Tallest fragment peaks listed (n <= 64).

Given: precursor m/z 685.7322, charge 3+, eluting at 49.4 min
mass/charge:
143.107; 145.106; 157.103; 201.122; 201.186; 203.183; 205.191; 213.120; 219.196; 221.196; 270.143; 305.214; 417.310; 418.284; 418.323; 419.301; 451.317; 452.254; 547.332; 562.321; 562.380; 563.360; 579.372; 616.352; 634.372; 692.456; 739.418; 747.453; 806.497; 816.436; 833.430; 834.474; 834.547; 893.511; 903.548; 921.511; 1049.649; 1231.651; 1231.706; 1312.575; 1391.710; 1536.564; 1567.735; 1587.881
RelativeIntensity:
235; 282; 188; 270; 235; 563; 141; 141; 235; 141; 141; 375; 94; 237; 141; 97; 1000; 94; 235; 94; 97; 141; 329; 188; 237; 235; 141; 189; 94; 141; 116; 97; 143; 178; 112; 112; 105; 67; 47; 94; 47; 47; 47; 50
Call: [iTRAQ8plex]-IESLSSQLSNLQK[iTRAQ8plex]
Confidence: 99%
PTMs: an iTRAQ 8-plex tag on the N-terminus and an iTRAQ 8-plex tag on K13
Chemical formula: C75[13C]14H155N23[15N]2O29
Calculated mass: 2054.1833 Da
Precursor mass error: -4.1 ppm
Intensity explained: 35%
From protein: Lamin-B1 (LMNB1, P20700)
Taxon: Homo sapiens
Order not fixed by the main ion series: I1-E2, Q7-S9
Fragment assignments: 451.32 = y1; 547.33 = b2; 579.37 = y2; 616.35 = b3-H2O; 634.37 = b3; 692.46 = y3; 747.45 = b4; 806.50 = y4; 834.47 = b5; 921.51 = b6; 1231.71 = b9-H2O; 1587.88 = b12-NH3

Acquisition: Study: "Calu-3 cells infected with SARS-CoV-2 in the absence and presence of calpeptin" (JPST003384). The sample was prepared from Homo sapiens. Sample conditions: strain: Calu-3; material: cells. The protease used was trypsin. Source instrument: TripleTOF 5600.